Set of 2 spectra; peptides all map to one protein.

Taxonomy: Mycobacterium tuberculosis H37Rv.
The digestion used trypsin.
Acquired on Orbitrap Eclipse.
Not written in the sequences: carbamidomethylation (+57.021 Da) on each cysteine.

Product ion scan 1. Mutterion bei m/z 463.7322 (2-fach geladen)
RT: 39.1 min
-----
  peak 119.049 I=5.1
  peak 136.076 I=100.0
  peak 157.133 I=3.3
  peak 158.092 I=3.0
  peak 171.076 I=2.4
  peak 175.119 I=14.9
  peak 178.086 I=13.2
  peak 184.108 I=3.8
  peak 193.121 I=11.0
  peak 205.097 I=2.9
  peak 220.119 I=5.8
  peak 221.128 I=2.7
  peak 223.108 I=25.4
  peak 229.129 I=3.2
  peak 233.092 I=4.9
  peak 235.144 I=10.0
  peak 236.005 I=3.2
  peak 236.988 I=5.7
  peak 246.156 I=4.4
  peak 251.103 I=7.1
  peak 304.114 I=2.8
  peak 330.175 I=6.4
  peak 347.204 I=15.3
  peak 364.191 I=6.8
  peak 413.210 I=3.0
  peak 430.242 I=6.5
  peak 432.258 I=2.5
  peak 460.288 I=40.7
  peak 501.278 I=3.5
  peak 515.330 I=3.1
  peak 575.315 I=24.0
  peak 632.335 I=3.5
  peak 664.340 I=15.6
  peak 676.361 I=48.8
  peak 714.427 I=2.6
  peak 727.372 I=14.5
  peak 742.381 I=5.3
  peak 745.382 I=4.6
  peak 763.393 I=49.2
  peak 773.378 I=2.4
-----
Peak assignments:
175.119 y1
246.156 y2
347.204 y3
460.288 y4
575.315 y5
676.361 y6
763.393 y7
251.103 b2
158.092 y1-NH3
229.129 y2-NH3
330.175 y3-NH3
745.382 y7-H2O
233.092 b2-H2O
223.108 a2
304.114 internal STD
136.076 immonium Y
Leading candidate: YSTDLTAR, confident

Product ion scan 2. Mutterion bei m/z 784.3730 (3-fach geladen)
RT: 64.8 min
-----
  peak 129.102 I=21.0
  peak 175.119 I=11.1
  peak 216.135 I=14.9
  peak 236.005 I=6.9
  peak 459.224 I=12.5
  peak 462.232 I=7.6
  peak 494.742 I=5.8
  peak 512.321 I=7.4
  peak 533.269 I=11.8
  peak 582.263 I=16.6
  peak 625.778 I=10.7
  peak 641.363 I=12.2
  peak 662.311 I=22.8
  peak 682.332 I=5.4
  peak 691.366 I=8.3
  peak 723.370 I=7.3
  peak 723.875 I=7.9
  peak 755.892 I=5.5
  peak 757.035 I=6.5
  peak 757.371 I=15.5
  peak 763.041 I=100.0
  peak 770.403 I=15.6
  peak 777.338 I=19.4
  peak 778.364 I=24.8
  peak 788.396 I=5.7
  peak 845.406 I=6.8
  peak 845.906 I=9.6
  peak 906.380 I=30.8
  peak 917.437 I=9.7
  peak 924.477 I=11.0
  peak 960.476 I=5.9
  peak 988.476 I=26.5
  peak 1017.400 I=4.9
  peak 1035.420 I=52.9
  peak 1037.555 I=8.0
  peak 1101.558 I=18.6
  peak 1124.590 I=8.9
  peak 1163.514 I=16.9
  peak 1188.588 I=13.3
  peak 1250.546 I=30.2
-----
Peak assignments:
175.119 y1
462.232 y4
533.269 y5
662.311 y6
777.338 y7
906.380 y8
1035.420 y9
1163.514 y10
582.263 y10++
1250.546 y11
625.778 y11++
512.321 b4
641.363 b5
770.403 b6
917.437 b7
459.224 b7++
988.476 b8
494.742 b8++
1101.558 b9
1188.588 b10
723.370 b12++
845.406 b14++
924.477 b8-CH4SO
1124.590 b10-CH4SO
960.476 a8
763.041 p-CH4SO+++
778.364 p-H2O+++
216.135 internal SK
723.875 b12++ M+1
845.906 b14++ M+1
Leading candidate: RLEIEEM(ox)ALSKEEDEASAER, confident

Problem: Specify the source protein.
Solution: Chaperone protein ClpB (clpB, P9WPD1).

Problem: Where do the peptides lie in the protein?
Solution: YSTDLTAR (164-171), RLEIEEMALSKEEDEASAER (422-441).

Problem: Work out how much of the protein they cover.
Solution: covered=28; length=848 residues; coverage=3%